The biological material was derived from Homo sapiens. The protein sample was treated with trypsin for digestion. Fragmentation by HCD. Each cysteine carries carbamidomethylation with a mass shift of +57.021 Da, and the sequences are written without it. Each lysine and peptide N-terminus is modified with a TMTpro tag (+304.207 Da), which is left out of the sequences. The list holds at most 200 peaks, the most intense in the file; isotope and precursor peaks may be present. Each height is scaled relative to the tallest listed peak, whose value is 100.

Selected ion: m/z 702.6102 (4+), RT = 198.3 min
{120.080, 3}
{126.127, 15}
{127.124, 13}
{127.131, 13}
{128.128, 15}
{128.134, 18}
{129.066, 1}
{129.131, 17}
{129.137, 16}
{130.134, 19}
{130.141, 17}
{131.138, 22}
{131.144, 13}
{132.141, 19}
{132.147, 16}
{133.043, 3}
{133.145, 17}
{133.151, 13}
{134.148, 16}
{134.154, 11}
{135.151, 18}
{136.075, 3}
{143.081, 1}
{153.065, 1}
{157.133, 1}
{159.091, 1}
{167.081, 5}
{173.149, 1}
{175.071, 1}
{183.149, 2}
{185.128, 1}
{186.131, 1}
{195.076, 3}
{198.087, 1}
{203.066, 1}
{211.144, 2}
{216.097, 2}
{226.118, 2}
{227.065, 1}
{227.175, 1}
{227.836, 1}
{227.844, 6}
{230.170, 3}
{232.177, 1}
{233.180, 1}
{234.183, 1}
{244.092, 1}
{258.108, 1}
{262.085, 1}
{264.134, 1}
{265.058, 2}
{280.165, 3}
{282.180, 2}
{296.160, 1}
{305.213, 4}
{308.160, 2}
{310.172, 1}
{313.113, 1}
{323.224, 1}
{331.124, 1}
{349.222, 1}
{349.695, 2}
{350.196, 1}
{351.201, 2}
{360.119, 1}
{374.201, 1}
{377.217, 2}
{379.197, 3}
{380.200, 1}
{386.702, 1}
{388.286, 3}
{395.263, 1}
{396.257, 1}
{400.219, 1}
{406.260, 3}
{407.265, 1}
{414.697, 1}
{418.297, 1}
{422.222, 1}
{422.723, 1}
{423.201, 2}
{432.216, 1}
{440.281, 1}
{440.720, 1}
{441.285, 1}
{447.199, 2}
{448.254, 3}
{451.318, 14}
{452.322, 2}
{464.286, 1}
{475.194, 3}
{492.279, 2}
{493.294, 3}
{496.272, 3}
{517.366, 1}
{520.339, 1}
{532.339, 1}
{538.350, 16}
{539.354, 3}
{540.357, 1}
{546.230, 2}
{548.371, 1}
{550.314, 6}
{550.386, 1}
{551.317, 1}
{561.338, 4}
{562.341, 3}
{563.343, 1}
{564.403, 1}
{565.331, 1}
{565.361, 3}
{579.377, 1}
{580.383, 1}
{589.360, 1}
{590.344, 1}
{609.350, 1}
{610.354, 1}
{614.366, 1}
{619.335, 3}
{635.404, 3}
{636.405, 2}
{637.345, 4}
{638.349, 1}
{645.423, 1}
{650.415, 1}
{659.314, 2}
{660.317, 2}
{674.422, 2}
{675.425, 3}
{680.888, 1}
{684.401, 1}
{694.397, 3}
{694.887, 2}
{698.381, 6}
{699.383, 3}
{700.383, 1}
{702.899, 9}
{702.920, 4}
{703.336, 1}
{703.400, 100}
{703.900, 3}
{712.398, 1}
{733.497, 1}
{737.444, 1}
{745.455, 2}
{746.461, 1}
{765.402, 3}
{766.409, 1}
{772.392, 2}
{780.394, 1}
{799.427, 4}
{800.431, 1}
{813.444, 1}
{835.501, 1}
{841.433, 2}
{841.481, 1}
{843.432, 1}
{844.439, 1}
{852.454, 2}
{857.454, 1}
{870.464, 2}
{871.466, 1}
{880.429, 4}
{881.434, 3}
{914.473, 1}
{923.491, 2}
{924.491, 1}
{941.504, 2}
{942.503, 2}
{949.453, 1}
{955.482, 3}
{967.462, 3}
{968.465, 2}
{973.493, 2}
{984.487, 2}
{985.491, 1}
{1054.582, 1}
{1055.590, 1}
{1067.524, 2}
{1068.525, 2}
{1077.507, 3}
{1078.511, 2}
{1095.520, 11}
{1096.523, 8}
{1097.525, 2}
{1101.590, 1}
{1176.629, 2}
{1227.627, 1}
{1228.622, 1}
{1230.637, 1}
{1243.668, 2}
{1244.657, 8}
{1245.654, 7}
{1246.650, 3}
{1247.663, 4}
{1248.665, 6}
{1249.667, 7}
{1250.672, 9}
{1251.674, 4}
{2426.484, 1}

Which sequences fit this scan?
- TSGSQDSQPS(+79.97)PLALLAATCSK 99%

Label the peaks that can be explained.
451.318 y1, 538.350 y2, 698.381 y3, 349.695 y3²⁺, 799.427 y4, 400.219 y4²⁺, 870.464 y5, 941.504 y6, 1054.582 y7, 406.260 b1, 493.294 b2, 550.314 b3, 637.345 b4, 765.402 b5, 880.429 b6, 967.462 b7, 1095.520 b8, 520.339 y2-H2O, 852.454 y5-H2O, 923.491 y6-H2O, 955.482 y15-H2O²⁺, 619.335 b4-H2O, 949.453 b7-H2O, 1077.507 b8-H2O, 609.350 a4, 1067.524 a8, 282.180 PLA internal, 313.113 SQD-H2O internal, 331.124 SQD internal, 395.263 PLAL internal, 475.194 PS(+79.97)PL internal, 546.230 PS(+79.97)PLA internal, 659.314 PS(+79.97)PLAL internal, 133.043 imm C(cam), 305.213 intact tag, 126.127 reporter, 127.124 reporter, 127.131 reporter, 128.128 reporter, 128.134 reporter, 129.131 reporter, 129.137 reporter, 130.134 reporter, 130.141 reporter, 131.138 reporter, 131.144 reporter, 132.141 reporter, 132.147 reporter, 133.145 reporter, 133.151 reporter, 134.148 reporter, 134.154 reporter, 135.151 reporter, 350.196 y3²⁺+i, 407.265 b1+i, 452.322 y1+i, 539.354 y2+i, 540.357 y2+2i, 551.317 b3+i, 610.354 a4+i, 638.349 b4+i, 699.383 y3+i, 700.383 y3+2i, 766.409 b5+i, 800.431 y4+i, 871.466 y5+i, 881.434 b6+i, 924.491 y6-H2O+i, 942.503 y6+i, 968.465 b7+i, 1068.525 a8+i, 1078.511 b8-H2O+i, 1096.523 b8+i, 1097.525 b8+2i

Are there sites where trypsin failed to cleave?
It has none.